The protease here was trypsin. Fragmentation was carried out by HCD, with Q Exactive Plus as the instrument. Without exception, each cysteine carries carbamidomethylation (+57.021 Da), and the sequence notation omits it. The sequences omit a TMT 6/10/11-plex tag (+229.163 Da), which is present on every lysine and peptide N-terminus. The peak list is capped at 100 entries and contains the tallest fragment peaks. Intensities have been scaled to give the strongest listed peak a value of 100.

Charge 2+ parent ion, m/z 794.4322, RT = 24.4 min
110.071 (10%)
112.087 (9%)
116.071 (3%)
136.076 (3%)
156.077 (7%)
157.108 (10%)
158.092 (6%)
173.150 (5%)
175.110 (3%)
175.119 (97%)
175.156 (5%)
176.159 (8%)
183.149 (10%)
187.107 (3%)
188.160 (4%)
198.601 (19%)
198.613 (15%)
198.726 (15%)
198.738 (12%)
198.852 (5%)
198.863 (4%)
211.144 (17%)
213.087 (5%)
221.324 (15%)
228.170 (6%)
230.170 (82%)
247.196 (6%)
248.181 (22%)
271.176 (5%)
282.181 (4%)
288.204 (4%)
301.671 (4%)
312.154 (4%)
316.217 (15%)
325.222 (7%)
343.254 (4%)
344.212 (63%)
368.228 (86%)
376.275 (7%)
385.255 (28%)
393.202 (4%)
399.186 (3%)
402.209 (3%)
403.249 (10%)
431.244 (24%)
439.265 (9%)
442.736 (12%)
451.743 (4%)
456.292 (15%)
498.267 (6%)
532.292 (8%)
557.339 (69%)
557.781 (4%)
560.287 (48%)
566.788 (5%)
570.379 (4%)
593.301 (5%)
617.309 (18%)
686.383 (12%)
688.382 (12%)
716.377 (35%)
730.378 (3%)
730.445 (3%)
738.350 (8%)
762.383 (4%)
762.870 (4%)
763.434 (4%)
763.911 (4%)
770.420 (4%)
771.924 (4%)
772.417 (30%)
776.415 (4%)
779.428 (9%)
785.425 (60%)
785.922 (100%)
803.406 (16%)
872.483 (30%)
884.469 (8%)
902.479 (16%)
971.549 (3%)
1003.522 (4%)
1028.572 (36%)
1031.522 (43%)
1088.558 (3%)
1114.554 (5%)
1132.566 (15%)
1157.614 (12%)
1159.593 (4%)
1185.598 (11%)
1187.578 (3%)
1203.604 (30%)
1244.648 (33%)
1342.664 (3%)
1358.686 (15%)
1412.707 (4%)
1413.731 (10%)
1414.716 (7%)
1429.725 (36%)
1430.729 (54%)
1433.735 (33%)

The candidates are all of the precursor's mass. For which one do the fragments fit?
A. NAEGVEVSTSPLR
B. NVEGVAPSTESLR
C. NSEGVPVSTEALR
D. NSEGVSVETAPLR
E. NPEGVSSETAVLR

The answer is D.

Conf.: 0.99
Explained peaks: {"imm. R-NH3": 112.09, "y1-H2O": 157.11, "y1-NH3": 158.09, "y1": 175.12, "internal PL-CO": 183.15, "internal VS": 187.11, "internal PL": 211.14, "whole tag": 230.17, "y2-NH3": 271.18, "internal APL": 282.18, "y2": 288.20, "a1": 316.22, "b1": 344.21, "y3-NH3": 368.23, "y3": 385.26, "internal ETAP": 399.19, "a2": 403.25, "b2": 431.24, "y4-NH3": 439.27, "y4": 456.29, "a3": 532.29, "y5": 557.34, "b3": 560.29, "b4": 617.31, "y6": 686.38, "a5": 688.38, "b5": 716.38, "parent-H2O++": 785.43, "parent-NH3++": 785.92, "b6": 803.41, "y8": 872.48, "b7-H2O": 884.47, "b7": 902.48, "y9": 971.55, "a8": 1003.52, "y10": 1028.57, "b8": 1031.52, "b9-H2O": 1114.55, "b9": 1132.57, "y11": 1157.61, "b10-H2O": 1185.60, "b10": 1203.60, "y12": 1244.65, "b12": 1413.73}